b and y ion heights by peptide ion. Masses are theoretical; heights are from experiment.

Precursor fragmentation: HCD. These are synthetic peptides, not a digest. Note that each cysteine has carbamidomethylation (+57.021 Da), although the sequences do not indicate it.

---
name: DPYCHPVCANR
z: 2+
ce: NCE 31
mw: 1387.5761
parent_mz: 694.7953
MZ: [213.087, 360.199, 376.150, 427.208, 507.224, 520.230, 536.181, 588.755, 619.298, 637.282, 673.240, 716.351, 853.410, 1013.440, 1176.504]
abundance: [753, 372, 614, 574, 1141, 569, 617, 946, 453, 8515, 1186, 9999, 3239, 2700, 690]
assignment: ["b2", "y3", "b3", "y7 2+", "y8 2+", "y4", "b4", "y9 2+", "y5", "y10 2+", "b5", "y6", "y7", "y8", "y9"]

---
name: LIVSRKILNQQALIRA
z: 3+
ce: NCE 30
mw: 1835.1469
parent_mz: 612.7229
MZ: [227.175, 246.156, 326.244, 359.240, 400.243, 405.782, 457.264, 462.324, 472.324, 513.806, 519.345, 543.361, 569.377, 583.374, 634.396, 647.404, 671.420, 682.922, 697.472, 712.446, 755.962, 799.478, 805.497, 810.556, 862.039, 913.521, 923.640, 1026.605, 1037.683, 1139.690]
abundance: [2998, 598, 215, 671, 240, 475, 209, 352, 1556, 175, 345, 3701, 454, 1412, 216, 668, 2871, 395, 1088, 195, 1894, 1316, 9999, 586, 1230, 1077, 528, 444, 273, 83]
assignment: ["b2", "y2", "b3", "y3", "y7 2+", "b7 2+", "y8 2+", "b8 2+", "y4", "y9 2+", "b9 2+", "y5", "b5", "b10 2+", "y11 2+", "b11 2+", "y6", "b12 2+", "b6", "y12 2+", "y13 2+", "y7", "y14 2+", "b7", "y15 2+", "y8", "b8", "y9", "b9", "y10"]

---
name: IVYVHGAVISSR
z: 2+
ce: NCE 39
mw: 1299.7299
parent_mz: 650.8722
MZ: [175.119, 213.160, 262.151, 349.183, 376.223, 413.730, 462.267, 463.264, 475.292, 544.796, 561.336, 594.330, 612.350, 632.373, 669.372, 689.394, 740.409, 826.453, 839.477, 925.521, 1088.585, 1187.653]
abundance: [1765, 7900, 460, 849, 2673, 7348, 1041, 623, 157, 392, 1142, 171, 102, 1780, 218, 9999, 282, 6161, 93, 1598, 1843, 147]
assignment: ["y1", "b2", "y2", "y3", "b3", "y8 2+", "y4", "y9 2+", "b4", "y10 2+", "y5", "y11 2+", "b5", "y6", "b6", "y7", "b7", "y8", "b8", "y9", "y10", "y11"]

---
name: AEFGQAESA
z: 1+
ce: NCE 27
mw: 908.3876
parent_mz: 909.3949
MZ: [177.087, 201.087, 306.130, 348.155, 377.167, 405.177, 505.225, 533.235, 562.247, 604.273, 709.315, 733.315, 820.347, 838.358]
abundance: [781, 3171, 447, 2961, 893, 2138, 2763, 9999, 1492, 8661, 3974, 5161, 2023, 198]
assignment: ["y2", "b2", "y3", "b3", "y4", "b4", "y5", "b5", "y6", "b6", "y7", "b7", "b8", "y8"]

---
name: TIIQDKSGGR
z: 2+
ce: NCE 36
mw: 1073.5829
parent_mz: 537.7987
MZ: [175.119, 215.139, 289.162, 328.223, 374.191, 376.194, 430.733, 487.275, 504.289, 619.316, 747.374, 860.458]
abundance: [4997, 7104, 1059, 324, 1224, 2229, 4541, 468, 5522, 5927, 8124, 9999]
assignment: ["y1", "b2", "y3", "b3", "y7 2+", "y4", "y8 2+", "y9 2+", "y5", "y6", "y7", "y8"]

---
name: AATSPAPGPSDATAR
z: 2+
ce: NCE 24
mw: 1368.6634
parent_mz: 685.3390
MZ: [143.081, 175.119, 244.129, 246.156, 331.161, 347.204, 418.241, 428.214, 436.217, 471.736, 499.251, 520.262, 533.268, 563.778, 596.304, 614.302, 620.300, 649.820, 653.325, 717.353, 774.374, 871.427, 942.464, 952.437, 1023.474, 1039.517, 1126.549, 1195.559, 1227.596]
abundance: [425, 165, 695, 107, 1614, 114, 276, 511, 3415, 264, 3247, 8495, 66, 3349, 341, 1853, 45, 134, 239, 480, 540, 9999, 991, 101, 64, 7089, 620, 55, 150]
assignment: ["b2", "y1", "b3", "y2", "b4", "y3", "y4", "b5", "y9 2+", "y10 2+", "b6", "y11 2+", "y5", "y12 2+", "b7", "y13 2+", "y6", "y14 2+", "b8", "y7", "y8", "y9", "y10", "b11", "b12", "y11", "y12", "b14", "y13"]

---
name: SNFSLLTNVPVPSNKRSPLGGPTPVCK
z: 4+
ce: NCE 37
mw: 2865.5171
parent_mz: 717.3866
MZ: [147.113, 202.082, 252.136, 307.143, 349.151, 406.212, 436.183, 466.262, 503.265, 504.277, 549.267, 565.638, 598.661, 604.312, 631.012, 634.843, 662.351, 698.890, 701.365, 755.912, 758.387, 763.398, 799.428, 799.930, 815.408, 847.954, 877.441, 897.488, 921.497, 928.492, 946.015, 976.510, 995.549, 1025.545, 1026.565, 1052.570, 1103.094, 1112.577, 1159.636, 1268.678, 1269.684, 1396.773, 1597.848, 1694.901, 1891.022]
abundance: [649, 7480, 100, 3955, 1449, 292, 364, 90, 3779, 975, 338, 1435, 82, 125, 307, 100, 204, 160, 402, 243, 517, 123, 475, 265, 850, 9999, 129, 866, 94, 171, 7206, 220, 619, 425, 178, 414, 496, 363, 161, 256, 141, 90, 70, 645, 123]
assignment: ["y1", "b2", "y4 2+", "y2", "b3", "y3", "b4", "y13 3+", "y4", "y14 3+", "b5", "y16 3+", "y17 3+", "y5", "y18 3+", "y12 2+", "b6", "y13 2+", "y6", "y14 2+", "y7", "b7", "y15 2+", "b15 2+", "y8", "y16 2+", "b8", "y17 2+", "b17 2+", "y9", "y18 2+", "b9", "y19 2+", "y10", "b19 2+", "y20 2+", "y21 2+", "y11", "y22 2+", "y12", "b12", "y13", "y15", "y16", "y18"]